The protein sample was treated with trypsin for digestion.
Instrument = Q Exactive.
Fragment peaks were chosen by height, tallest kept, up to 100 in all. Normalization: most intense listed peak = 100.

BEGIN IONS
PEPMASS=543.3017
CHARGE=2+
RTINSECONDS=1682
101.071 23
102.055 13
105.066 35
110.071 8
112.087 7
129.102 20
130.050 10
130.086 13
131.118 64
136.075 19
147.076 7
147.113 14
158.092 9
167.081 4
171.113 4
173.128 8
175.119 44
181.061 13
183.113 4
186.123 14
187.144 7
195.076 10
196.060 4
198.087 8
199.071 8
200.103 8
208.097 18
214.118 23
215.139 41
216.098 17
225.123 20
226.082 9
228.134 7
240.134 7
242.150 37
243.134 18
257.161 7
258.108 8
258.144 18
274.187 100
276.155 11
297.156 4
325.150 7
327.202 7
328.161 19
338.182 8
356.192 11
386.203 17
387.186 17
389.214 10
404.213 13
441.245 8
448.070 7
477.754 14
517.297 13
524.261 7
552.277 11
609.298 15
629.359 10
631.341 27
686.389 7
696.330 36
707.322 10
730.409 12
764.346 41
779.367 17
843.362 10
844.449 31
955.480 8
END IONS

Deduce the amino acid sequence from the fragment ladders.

Precursor neutral mass is 1084.589 Da (m/z 543.3017, charge state 2+).

y ladder from the C-terminus, baseline water + proton = 19.018:
y1 147.113: +128.095 = K
y2 276.155: +129.042 = E
y3 404.213: +128.058 = Q
y4 517.297: +113.084 = L/I
y5 631.341: +114.044 = N
y6 730.409: +99.068 = V
y7 844.449: +114.040 = N
MH+ exceeds the last y ion by 241.15, corresponding to maybe L/I + Q; order not shown

The b-ion series, read from the N-terminus, with a start of 1.007 (one proton):
b2 242.150: +241.143 = maybe L/I + Q; order not shown
b3 356.192: +114.042 = N

What the steps support is [241.143 Da]NVNLQEK; they leave the rest open. Leu and Ile weigh the same, so both are written L.

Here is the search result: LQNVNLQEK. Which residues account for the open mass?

Gap 241.143 -> LQ (241.143)
Total: 1084.588 Da calculated, 1084.589 Da from the precursor.

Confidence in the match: confident
Fragment assignments: 101.07: Imm-Q, 102.06: Imm-E, 129.10: y1-H2O, 130.09: y1-NH3, 147.11: y1, 225.12: b2-NH3, 242.15: b2, 258.14: y2-H2O, 276.16: y2, 327.20: internal-VNL, 328.16: internal-NVN, 338.18: b3-H2O, 356.19: b3, 386.20: y3-H2O, 387.19: y3-NH3, 404.21: y3, 441.25: internal-NVNL, 477.75: y8-H2O 2+, 517.30: y4, 552.28: b5-NH3, 631.34: y5, 730.41: y6, 844.45: y7, 955.48: y8-NH3